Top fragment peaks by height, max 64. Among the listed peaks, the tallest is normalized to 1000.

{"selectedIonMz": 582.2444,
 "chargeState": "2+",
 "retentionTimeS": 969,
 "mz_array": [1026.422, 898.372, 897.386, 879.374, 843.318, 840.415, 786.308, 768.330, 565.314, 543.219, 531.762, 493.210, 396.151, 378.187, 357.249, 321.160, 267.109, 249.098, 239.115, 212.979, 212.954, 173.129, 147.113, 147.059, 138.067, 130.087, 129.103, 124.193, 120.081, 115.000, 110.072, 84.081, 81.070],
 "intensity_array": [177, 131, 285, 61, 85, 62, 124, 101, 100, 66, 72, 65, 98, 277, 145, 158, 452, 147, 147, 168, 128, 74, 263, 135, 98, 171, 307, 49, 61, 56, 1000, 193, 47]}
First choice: HEEFQDGC[Propionamide]K, probability 99%
Precursor mass error: +2.5 ppm
Matched intensity: 77%
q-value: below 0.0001
Protein: Glyoxalase domain-containing protein 4 (GLOD4, A0AAF6DM94)
Protein positions: 34-42
Precursor neutral mass: 1162.474 Da
Annotated peaks: {"84.08": "immonium K-NH3", "110.07": "immonium H", "120.08": "immonium F", "129.10": "y1-H2O", "130.09": "y1-NH3", "147.11": "y1", "239.12": "a2", "249.10": "b2-H2O", "267.11": "b2", "321.16": "y2", "378.19": "y3", "396.15": "b3", "493.21": "y4", "543.22": "b4", "768.33": "y6", "786.31": "b6", "843.32": "b7", "879.37": "y7-H2O", "897.39": "y7", "1026.42": "y8"}

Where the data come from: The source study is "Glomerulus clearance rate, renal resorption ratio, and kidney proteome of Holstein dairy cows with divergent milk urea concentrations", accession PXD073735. The sample was obtained from Bos taurus. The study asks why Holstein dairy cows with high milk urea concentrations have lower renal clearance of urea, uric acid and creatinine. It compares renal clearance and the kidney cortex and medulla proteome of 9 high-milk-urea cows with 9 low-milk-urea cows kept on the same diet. Experimental condition: strain: German Holstein; material: kidney cortex and medulla; medium: total mixed ration, 15% crude protein. The enzyme used for digestion was trypsin. What were the spectra measured on? Q Exactive HF.